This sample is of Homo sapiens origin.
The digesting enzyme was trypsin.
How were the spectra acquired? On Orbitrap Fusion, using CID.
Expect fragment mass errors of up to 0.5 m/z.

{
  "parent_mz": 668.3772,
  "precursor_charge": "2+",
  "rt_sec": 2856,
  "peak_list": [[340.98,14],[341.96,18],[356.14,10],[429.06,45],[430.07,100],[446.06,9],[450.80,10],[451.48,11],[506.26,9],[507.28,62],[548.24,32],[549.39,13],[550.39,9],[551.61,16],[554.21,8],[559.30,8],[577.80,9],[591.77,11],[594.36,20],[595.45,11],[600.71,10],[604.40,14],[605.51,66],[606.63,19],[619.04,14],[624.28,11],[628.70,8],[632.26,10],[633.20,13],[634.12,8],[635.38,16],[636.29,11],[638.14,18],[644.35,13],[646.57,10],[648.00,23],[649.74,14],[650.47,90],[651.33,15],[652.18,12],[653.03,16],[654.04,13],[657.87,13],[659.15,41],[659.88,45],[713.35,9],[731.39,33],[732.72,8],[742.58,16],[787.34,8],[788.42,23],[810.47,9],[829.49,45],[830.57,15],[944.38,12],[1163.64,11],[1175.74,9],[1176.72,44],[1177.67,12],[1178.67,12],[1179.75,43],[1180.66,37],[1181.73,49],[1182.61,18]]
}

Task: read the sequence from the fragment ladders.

The 2+ precursor at m/z 668.3772 corresponds to a neutral mass of 1334.740 Da.

y ladder (C-terminus first), start = water + proton (19.018):
y1 451.48: +432.46 = K(+304.21)
y2 548.24: +96.76 = P
y3 605.51: +57.27 = G
y4 742.58: +137.07 = H
y5 829.49: +86.91 = S
Beyond the last y ion, up to the whole peptide (MH+): 506.26 = a gap, perhaps A + M, or D + S, or T + T, after taking off the terminal +304.21

Reading the b ions from the N-terminus, with a proton (1.007) as the start:
b2 507.28: +506.27 = a gap, perhaps A + M, or D + S, or T + T, after taking off the terminal +304.21
b3 594.36: +87.08 = S
b4 731.39: +137.03 = H
b5 788.42: +57.03 = G
Between the last b ion and the whole peptide (MH+ - H2O): 529.32 = a gap, perhaps K(+304.21) + P

Together the steps give [506.27 Da]SHGPK[+304.2071], with each open stretch written as its mass.

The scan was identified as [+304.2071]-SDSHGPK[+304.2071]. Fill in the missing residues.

The gap of 506.27 is [+304.2071]-SD, calculated 506.266.
The whole peptide comes to 1334.744 Da, against 1334.740 measured.

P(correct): 99%
Peak annotations: {"451.48": "y1", "507.28": "b2", "548.24": "y2", "549.39": "y2 isotope", "594.36": "b3", "605.51": "y3", "606.63": "y3 isotope", "659.15": "precursor-H2O++", "713.35": "b4-H2O", "731.39": "b4", "742.58": "y4", "788.42": "b5", "829.49": "y5", "830.57": "y5 isotope"}